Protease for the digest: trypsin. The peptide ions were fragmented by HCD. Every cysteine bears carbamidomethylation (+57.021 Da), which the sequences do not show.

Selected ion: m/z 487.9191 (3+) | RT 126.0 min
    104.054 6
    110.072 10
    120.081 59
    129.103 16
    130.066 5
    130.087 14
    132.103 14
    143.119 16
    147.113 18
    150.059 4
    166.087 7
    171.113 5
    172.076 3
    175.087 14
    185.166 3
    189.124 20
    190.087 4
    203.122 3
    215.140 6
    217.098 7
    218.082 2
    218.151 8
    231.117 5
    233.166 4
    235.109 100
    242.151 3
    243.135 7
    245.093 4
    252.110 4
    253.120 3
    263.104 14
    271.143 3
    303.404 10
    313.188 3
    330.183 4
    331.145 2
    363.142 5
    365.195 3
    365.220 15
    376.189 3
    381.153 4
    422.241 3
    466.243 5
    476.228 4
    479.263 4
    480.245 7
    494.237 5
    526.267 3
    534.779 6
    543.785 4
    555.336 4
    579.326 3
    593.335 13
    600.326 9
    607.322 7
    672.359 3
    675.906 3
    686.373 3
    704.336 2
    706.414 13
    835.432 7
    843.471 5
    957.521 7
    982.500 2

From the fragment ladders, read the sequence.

Precursor m/z 487.9191 at 3+ works out to 1460.735 Da neutral mass.

y series, C-terminal end first, starting from the mass of water plus a proton (19.018):
y1 147.113: +128.095 = K
y2 218.151: +71.038 = A
y3 365.220: +147.069 = F
y4 480.245: +115.025 = D
y5 593.335: +113.090 = L/I
y6 706.414: +113.079 = L/I
y7 843.471: +137.057 = H
y8 957.521: +114.050 = N
Difference between MH+ and the last y ion: 504.22 = an unread stretch

The b ions, taken from the N-terminus, build up from a proton (1.007):
b2 263.104: +262.097 = maybe D + F, or M + M; order not shown
b3 376.189: +113.085 = L/I
b 982.500: +606.311 = an unread stretch

b 376.189 plus y 957.521 differs from the neutral mass plus two protons by 129.04 = E

The steps fix [262.097 Da]LENHLLDFAK, where a mass stands for residues that they leave open. I and L are not distinguished.

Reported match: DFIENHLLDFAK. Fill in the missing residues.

262.097: DF, 262.095 by calculation
Calculated mass 1460.730 Da; observed 1460.735 Da.

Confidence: 0.99
Assigned peaks:
m/z 110.07: imm H
m/z 120.08: imm F
m/z 129.10: y1-H2O
m/z 130.09: y1-NH3
m/z 147.11: y1
m/z 215.14: int IE-CO
m/z 218.15: y2
m/z 235.11: a2
m/z 243.14: int IE
m/z 245.09: b2-H2O
m/z 252.11: int NH
m/z 263.10: b2
m/z 363.14: int ENH-H2O
m/z 365.20: int NHL
m/z 365.22: y3
m/z 376.19: b3
m/z 381.15: int ENH
m/z 422.24: y7++
m/z 479.26: y8++
m/z 480.25: y4
m/z 494.24: int IENH
m/z 534.78: y9-H2O++
m/z 543.79: y9++
m/z 593.34: y5
m/z 600.33: y10++
m/z 706.41: y6
m/z 843.47: y7
m/z 957.52: y8
m/z 982.50: b8